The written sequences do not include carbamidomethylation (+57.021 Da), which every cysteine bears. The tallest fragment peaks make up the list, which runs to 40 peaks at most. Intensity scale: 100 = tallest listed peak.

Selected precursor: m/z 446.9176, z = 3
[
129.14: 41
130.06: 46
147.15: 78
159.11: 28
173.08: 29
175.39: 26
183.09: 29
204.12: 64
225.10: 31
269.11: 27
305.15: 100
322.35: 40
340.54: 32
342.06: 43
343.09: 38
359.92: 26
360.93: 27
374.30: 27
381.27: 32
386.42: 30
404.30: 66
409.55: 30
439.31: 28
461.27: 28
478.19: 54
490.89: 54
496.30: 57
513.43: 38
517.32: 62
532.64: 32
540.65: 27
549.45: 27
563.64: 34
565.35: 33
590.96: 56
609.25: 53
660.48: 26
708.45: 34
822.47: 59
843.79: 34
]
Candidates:
#1 DGSVHIVNIVTGK [99%]
PTMs: none; Calculated mass: 1337.7303 Da; Share of listed intensity explained: 48%; Bonds covered: 10 of 12; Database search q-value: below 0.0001; Observed mass: 1337.731 Da; Residues whose order the peaks leave open: D1-G2, V10-T11
Annotation: 129.14 -> y1-H2O, 147.15 -> y1, 173.08 -> b2, 204.12 -> y2, 305.15 -> y3 or b6++, 360.93 -> y10+++, 386.42 -> y4-H2O, 404.30 -> y4, 490.89 -> y9++, 496.30 -> b5, 517.32 -> y5, 540.65 -> y10++, 609.25 -> b6, 708.45 -> b7, 822.47 -> b8

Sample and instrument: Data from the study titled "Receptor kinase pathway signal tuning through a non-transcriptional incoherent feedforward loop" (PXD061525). Sample species: Arabidopsis thaliana. Sample conditions: treatment: CLE45 peptide; material: roots; dose: 20 nM; time: 3 h treatment; extract: anti-GFP immunoprecipitate, gel lane 15-250 kDa. The proteins underwent trypsin digestion. Acquisition was done on Orbitrap Fusion. MS2 resolution: low (0.5 m/z tolerance).